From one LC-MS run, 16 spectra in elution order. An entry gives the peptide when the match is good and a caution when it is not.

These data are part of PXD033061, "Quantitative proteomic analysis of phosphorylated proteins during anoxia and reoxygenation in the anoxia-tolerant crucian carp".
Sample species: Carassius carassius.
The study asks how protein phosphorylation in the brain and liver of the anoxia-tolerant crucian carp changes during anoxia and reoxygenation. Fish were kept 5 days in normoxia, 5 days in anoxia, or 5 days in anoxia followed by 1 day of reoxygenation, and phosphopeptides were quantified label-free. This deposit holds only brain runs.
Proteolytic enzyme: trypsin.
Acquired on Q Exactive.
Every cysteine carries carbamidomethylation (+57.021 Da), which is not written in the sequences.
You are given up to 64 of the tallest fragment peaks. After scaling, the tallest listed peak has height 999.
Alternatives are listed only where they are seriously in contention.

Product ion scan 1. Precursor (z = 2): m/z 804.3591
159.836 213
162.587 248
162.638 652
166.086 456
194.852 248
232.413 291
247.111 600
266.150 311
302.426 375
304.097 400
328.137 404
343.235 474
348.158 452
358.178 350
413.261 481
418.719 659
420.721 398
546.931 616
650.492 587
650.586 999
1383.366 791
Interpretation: VM(+15.99)TPVTS(+79.97)GKTS(+79.97)PVK (0.25); else VM(+15.99)TPVT(+79.97)SGKTS(+79.97)PVK (0.15); else VM(+15.99)TPVTSGKT(+79.97)S(+79.97)PVK (0.10)
Precursor neutral mass: 1606.704 Da
Assigned peaks (top candidate): b2 = 247.111, y3 = 343.235, b3 = 348.158

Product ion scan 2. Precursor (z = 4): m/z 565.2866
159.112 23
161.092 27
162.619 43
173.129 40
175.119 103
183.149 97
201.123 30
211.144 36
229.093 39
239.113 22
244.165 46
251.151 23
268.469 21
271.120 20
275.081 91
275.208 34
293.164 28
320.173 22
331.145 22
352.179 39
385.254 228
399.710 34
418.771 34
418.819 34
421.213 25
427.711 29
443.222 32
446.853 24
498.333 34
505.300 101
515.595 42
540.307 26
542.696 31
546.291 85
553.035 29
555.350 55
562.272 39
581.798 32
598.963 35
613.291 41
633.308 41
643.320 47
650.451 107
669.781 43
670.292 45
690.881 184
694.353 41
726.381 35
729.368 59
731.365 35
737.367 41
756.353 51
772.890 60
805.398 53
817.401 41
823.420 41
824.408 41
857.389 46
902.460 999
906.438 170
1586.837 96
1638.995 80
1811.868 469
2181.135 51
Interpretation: NCKPLTSAFSHLPGNETEKK (0.90)
Mass error: +0.5 ppm
Precursor neutral mass: 2257.117 Da
Residues whose order the peaks leave open: N1-C2, K3-L5, A8-L12, G14-E16, T17-E18
Assigned peaks: b2 = 275.081, y2 = 275.208, b8-H2O^2 = 427.711, y8-NH3^2 = 443.222, y4 = 505.300, y14^3 = 515.595, b11-H2O^2 = 613.291, y13^2 = 729.368, y6-NH3 = 731.365, y14^2 = 772.890, y7 = 805.398, y15^2 = 823.420, y8 = 902.460

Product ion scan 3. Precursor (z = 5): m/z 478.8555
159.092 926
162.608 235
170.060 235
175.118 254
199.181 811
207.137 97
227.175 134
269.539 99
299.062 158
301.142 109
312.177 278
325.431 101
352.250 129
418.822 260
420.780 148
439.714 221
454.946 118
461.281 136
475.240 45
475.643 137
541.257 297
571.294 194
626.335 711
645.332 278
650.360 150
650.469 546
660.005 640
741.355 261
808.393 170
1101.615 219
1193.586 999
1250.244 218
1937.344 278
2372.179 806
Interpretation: LIWTSNRNVILMAHDGKEHR (0.90)
Mass error: -1.1 ppm
Precursor neutral mass: 2389.241 Da
Residues whose order the peaks leave open: T4-I10, L11-A13, G16-E18
Assigned peaks: W immonium = 159.092, y1 = 175.118, a2 = 199.181, b2 = 227.175, y2 = 312.177, y7^2 = 439.714, y5 = 626.335, y17^3 = 660.005, y6 = 741.355, y10 = 1193.586

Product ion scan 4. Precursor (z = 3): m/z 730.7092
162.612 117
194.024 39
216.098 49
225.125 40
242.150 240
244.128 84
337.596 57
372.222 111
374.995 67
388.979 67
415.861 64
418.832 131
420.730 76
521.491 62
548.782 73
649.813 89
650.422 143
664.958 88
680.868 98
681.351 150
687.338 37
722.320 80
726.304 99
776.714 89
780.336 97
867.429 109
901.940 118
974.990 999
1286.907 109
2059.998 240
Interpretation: LQSQDSGKHLHDVEDLLQK (0.60)
Precursor neutral mass: 2189.106 Da
Assigned peaks: internal QS = 216.098, b2-NH3 = 225.125, b2 = 242.150, y9^2 = 548.782, y15^2 = 867.429, b16^2 = 901.940, y17^2 = 974.990, y18-NH3 = 2059.998

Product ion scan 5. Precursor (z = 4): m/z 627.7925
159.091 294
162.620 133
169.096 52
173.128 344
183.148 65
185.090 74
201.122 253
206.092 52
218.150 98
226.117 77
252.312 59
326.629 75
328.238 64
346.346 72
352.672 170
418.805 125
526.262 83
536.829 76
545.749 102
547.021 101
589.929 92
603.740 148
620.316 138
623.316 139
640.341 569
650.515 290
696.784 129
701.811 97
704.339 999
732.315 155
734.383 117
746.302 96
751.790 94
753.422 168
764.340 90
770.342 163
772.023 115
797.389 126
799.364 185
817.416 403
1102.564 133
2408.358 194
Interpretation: LSSESHHGGS(+79.97)PIHWVLPAGM(+15.99)NAK (0.60); else LSSES(+79.97)HHGGSPIHWVLPAGM(+15.99)NAK (0.15); else LSS(+79.97)ESHHGGSPIHWVLPAGM(+15.99)NAK (0.15)
Precursor neutral mass: 2507.141 Da
Assigned peaks (top candidate): W immonium = 159.091, internal PA = 169.096, a2 = 173.128, b2 = 201.122, y2 = 218.150, internal PAG = 226.117, y7^2 = 352.672, y11^2 = 620.316, y7-CH4SO = 640.341, y7 = 704.339, y8-CH4SO = 753.422, b21^3 = 764.340, b15-H3PO4^2 = 797.389, y8 = 817.416, y10 = 1102.564

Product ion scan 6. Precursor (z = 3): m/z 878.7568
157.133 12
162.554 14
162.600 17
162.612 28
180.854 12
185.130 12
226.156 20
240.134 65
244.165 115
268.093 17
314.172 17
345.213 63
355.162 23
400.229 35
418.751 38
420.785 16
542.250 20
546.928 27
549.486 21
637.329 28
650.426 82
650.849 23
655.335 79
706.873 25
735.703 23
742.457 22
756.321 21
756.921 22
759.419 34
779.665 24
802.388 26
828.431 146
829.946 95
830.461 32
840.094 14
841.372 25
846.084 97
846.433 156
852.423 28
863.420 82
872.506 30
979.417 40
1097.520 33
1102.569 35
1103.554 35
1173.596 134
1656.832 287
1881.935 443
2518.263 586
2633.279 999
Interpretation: IAEKGSS(+79.97)PEPEQKADDIEATITPK (0.70); else IAEKGS(+79.97)SPEPEQKADDIEATITPK (0.20)
Precursor neutral mass: 2633.249 Da
Assigned peaks (top candidate): a2 = 157.133, b2 = 185.130, y2-H2O = 226.156, y2 = 244.165, b3 = 314.172, y3 = 345.213, internal PEQ = 355.162, b7-H3PO4 = 655.335, y13-NH3^2 = 706.873, y7 = 759.419, y15^2 = 828.431, prec-H3PO4^3 = 846.084, y8 = 872.506, b9 = 979.417, y10 = 1102.569, y11 = 1173.596, y17 = 1881.935

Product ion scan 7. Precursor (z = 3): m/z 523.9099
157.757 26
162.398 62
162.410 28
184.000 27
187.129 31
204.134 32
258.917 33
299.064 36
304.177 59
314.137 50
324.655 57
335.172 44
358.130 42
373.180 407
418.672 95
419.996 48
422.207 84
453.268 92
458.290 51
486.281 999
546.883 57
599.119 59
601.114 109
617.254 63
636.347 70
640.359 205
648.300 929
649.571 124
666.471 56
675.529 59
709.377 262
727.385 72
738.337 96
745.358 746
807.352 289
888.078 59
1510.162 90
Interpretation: RFS(+79.97)LPGSPPESMGK (0.99)
Mass error: +1.3 ppm
Precursor neutral mass: 1568.708 Da
Residues whose order the peaks leave open: R1-F2, S3-G6, P9-E10, G13-K14
Assigned peaks: y2 = 204.134, b2 = 304.177, internal PES = 314.137, y6^2 = 324.655, y3 = 335.172, y7^2 = 373.180, y4 = 422.207, b4-H3PO4 = 486.281, b6-H3PO4 = 640.359, y6 = 648.300, b7-H3PO4 = 727.385, b6 = 738.337, y7 = 745.358, b7-H2O = 807.352

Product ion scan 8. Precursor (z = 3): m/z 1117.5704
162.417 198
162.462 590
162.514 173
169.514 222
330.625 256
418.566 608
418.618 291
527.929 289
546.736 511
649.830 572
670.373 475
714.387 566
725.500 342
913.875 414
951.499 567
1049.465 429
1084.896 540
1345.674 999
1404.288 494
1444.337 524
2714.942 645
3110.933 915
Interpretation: LKEGEIIQQPAEEAIQIDPAKPAS(+79.97)PQSNLR (0.60)
Precursor neutral mass: 3349.689 Da
Assigned peaks: b6 = 670.373, y6 = 714.387, y9-H3PO4 = 951.499, y9 = 1049.465, prec-H3PO4^3 = 1084.896, y12 = 1345.674

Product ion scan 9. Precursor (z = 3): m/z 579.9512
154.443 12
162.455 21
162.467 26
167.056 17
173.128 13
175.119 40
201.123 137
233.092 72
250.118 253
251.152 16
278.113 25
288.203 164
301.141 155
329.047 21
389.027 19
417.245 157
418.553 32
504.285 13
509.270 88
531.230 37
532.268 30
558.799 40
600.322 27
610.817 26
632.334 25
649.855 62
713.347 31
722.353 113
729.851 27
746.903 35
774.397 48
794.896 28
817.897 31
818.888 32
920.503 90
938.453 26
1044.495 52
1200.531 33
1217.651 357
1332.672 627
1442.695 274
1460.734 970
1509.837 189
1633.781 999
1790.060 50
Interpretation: NYQDTVSRLEDEIR (0.99)
Mass error: -0.7 ppm
Precursor neutral mass: 1736.832 Da
Residues whose order the peaks leave open: N1-Y2, S7-R8, L9-E10
Assigned peaks: internal TV-CO = 173.128, y1 = 175.119, internal TV = 201.123, a2 = 250.118, b2 = 278.113, y2 = 288.203, y3 = 417.245, y8^2 = 509.270, y4 = 532.268, y9^2 = 558.799, y10-H2O^2 = 600.322, y12-NH3^2 = 722.353, y6 = 774.397, y10 = 1217.651, y11 = 1332.672, y12 = 1460.734

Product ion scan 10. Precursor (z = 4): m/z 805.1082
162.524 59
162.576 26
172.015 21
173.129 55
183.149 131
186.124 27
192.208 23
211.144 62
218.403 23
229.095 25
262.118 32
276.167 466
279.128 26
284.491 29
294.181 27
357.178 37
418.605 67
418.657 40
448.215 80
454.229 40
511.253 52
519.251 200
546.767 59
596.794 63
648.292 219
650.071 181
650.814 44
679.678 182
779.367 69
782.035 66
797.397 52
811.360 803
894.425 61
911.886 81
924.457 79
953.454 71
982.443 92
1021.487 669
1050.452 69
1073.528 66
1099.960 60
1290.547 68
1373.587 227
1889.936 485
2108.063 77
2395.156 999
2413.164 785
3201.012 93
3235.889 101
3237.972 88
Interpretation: SLSHTHSYS(+79.97)PITVESDFNNPLYEAGDTR (0.40); else S(+79.97)LSHTHSYSPITVESDFNNPLYEAGDTR (0.25); else SLSHTHS(+79.97)YSPITVESDFNNPLYEAGDTR (0.10); else SLS(+79.97)HTHSYSPITVESDFNNPLYEAGDTR (0.10)
Precursor neutral mass: 3216.404 Da
Assigned peaks (top candidate): a2 = 173.129, internal PI-CO = 183.149, internal PI = 211.144, internal NN = 229.095, internal FN = 262.118, y2 = 276.167, y4 = 448.215, y9^2 = 511.253, y5 = 519.251, b11-H3PO4^2 = 596.794, y6 = 648.292, y7 = 811.360, y8 = 924.457, b9-H3PO4 = 982.443, y9 = 1021.487, b11 = 1290.547, b12-H2O = 1373.587

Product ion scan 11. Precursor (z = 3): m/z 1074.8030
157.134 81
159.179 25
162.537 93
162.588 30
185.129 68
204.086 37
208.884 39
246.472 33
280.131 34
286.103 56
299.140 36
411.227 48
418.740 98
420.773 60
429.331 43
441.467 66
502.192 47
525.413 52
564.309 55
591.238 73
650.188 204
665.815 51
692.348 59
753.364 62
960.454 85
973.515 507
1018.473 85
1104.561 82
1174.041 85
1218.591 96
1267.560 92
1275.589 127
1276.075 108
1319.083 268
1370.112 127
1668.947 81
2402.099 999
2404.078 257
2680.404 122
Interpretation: ALSDTSFGS(+79.97)LEDERQCQNMPALESVTEK (0.75); else ALSDTS(+79.97)FGSLEDERQCQNMPALESVTEK (0.10)
Precursor neutral mass: 3221.387 Da
Assigned peaks (top candidate): a2 = 157.134, b2 = 185.129, internal PALE = 411.227, y6 = 692.348, y16^2 = 960.454, y9 = 973.515, y10 = 1104.561, y11 = 1218.591, y22-H3PO4^2 = 1275.589

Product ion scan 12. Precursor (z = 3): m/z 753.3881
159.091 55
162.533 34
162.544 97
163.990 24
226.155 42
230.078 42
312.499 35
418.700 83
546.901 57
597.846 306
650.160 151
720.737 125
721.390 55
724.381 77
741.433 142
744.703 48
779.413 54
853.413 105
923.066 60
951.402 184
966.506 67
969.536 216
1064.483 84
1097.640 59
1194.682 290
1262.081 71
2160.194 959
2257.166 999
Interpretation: RGSS(+79.97)PGSLEIPKDLPELLNR (0.60); else RGS(+79.97)SPGSLEIPKDLPELLNR (0.15); else RGSSPGS(+79.97)LEIPKDLPELLNR (0.15)
Precursor neutral mass: 2257.142 Da
Assigned peaks (top candidate): y10^2 = 597.846, prec-H3PO4^3 = 720.737, b8-H3PO4 = 724.381, y6 = 741.433, b9-H3PO4 = 853.413, b9 = 951.402, b10-H3PO4 = 966.506, y8 = 969.536, b10 = 1064.483, y9 = 1097.640, y10 = 1194.682

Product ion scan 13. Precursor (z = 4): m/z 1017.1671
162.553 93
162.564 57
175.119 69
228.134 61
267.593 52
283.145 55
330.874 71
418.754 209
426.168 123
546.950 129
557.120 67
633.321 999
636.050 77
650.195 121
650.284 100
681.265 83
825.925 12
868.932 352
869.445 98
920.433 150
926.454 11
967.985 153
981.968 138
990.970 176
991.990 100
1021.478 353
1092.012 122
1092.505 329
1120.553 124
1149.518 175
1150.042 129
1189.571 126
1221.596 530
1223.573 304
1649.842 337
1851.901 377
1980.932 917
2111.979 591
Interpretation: KEEAS(+79.97)DEDEDTEYFDAMEDSPAFITVTATDPSHHR (0.55); else KEEASDEDEDT(+79.97)EYFDAMEDSPAFITVTATDPSHHR (0.25); else KEEASDEDEDTEY(+79.97)FDAMEDSPAFITVTATDPSHHR (0.10)
Precursor neutral mass: 4064.639 Da
Assigned peaks (top candidate): y1 = 175.119, internal YFD = 426.168, y5 = 633.321, y16^2 = 868.932, y8 = 920.433, y17^2 = 926.454, y18-H2O^2 = 981.968, y18^2 = 990.970, y9 = 1021.478, y20^2 = 1092.012, y10 = 1120.553, y21^2 = 1149.518, y11 = 1221.596, y15 = 1649.842, y17 = 1851.901, y18 = 1980.932, y19 = 2111.979

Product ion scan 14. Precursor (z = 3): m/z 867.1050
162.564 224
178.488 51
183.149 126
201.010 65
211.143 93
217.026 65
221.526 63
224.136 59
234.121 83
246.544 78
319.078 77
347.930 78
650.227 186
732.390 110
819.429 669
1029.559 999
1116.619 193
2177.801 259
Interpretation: ALS(+79.97)FASLDKEDLLSPISQTSLQR (0.30); else ALSFAS(+79.97)LDKEDLLSPISQTSLQR (0.25); else ALSFASLDKEDLLS(+79.97)PISQTSLQR (0.05)
Precursor neutral mass: 2598.293 Da
Assigned peaks (top candidate): internal PI-CO = 183.149, internal PI = 211.143, y6 = 732.390, y7 = 819.429, y9 = 1029.559, y10 = 1116.619

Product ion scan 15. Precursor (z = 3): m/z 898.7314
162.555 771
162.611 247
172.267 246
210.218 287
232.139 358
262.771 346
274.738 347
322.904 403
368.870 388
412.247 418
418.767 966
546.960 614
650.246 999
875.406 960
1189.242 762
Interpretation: S(+79.97)EGGGLGVSMVEYVLSSSPGDKMDGR (0.15); else SEGGGLGVSMVEYVLSSS(+79.97)PGDKMDGR (0.15); else SEGGGLGVSMVEYVLS(+79.97)SSPGDKMDGR (0.10); else SEGGGLGVSMVEY(+79.97)VLSSSPGDKMDGR (0.05)
Precursor neutral mass: 2693.172 Da
Assigned peaks (top candidate): y2 = 232.139, y8 = 875.406

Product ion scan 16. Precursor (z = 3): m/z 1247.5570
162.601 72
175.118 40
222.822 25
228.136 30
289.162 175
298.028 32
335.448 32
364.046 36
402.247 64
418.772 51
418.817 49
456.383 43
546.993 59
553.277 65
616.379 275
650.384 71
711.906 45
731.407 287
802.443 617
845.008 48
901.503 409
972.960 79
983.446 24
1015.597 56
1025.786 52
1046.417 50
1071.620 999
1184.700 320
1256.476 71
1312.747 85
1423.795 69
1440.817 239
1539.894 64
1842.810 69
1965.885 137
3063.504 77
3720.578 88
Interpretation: LNS(+79.97)QQS(+79.97)MEYLTEEECAQVQQLGLVADTLINR (0.35); else LNS(+79.97)QQSMEYLT(+79.97)EEECAQVQQLGLVADTLINR (0.25); else LNS(+79.97)QQSMEY(+79.97)LTEEECAQVQQLGLVADTLINR (0.15); else LNSQQS(+79.97)MEYLT(+79.97)EEECAQVQQLGLVADTLINR (0.05)
Precursor neutral mass: 3739.649 Da
Assigned peaks (top candidate): y1 = 175.118, b2 = 228.136, y2 = 289.162, y3 = 402.247, b5-H3PO4 = 553.277, y5 = 616.379, y13-H2O^2 = 711.906, y6 = 731.407, y7 = 802.443, y8 = 901.503, y10 = 1071.620, y11 = 1184.700, y12 = 1312.747, y13-NH3 = 1423.795, y13 = 1440.817, y14 = 1539.894